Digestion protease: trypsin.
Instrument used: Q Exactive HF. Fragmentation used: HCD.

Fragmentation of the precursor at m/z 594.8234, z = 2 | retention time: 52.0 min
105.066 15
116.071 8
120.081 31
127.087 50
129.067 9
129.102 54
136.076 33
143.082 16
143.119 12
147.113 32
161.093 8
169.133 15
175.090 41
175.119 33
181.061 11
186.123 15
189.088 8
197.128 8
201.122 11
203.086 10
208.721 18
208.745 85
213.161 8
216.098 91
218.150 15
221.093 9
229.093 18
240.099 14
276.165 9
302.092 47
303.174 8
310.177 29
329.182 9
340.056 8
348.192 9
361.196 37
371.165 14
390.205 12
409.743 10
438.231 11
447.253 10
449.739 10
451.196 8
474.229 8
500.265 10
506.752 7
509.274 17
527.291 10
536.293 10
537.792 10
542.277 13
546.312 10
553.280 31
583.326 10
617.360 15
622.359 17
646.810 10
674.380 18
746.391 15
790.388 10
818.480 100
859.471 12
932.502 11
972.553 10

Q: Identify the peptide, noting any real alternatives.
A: AANNPVLAGAYK (confidence 99%)

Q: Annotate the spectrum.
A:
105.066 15 ?
116.071 8 ?
120.081 31 ?
127.087 50 ?
129.067 9 ?
129.102 54 y1-H2O
136.076 33 immonium Y
143.082 16 b2
143.119 12 ?
147.113 32 y1
161.093 8 ?
169.133 15 ?
175.090 41 ?
175.119 33 ?
181.061 11 ?
186.123 15 ?
189.088 8 ?
197.128 8 ?
201.122 11 ?
203.086 10 ?
208.721 18 ?
208.745 85 ?
213.161 8 ?
216.098 91 ?
218.150 15 ?
221.093 9 ?
229.093 18 ?
240.099 14 b3-NH3
276.165 9 ?
302.092 47 ?
303.174 8 y6-NH3^2
310.177 29 y2
329.182 9 ?
340.056 8 ?
348.192 9 ?
361.196 37 ?
371.165 14 b4
390.205 12 ?
409.743 10 y8^2
438.231 11 y4
447.253 10 ?
449.739 10 ?
451.196 8 b5-NH3
474.229 8 ?
500.265 10 ?
506.752 7 ?
509.274 17 y5
527.291 10 ?
536.293 10 ?
537.792 10 ?
542.277 13 ?
546.312 10 ?
553.280 31 ?
583.326 10 ?
617.360 15 ?
622.359 17 y6
646.810 10 ?
674.380 18 ?
746.391 15 ?
790.388 10 ?
818.480 100 y8
859.471 12 ?
932.502 11 ?
972.553 10 ?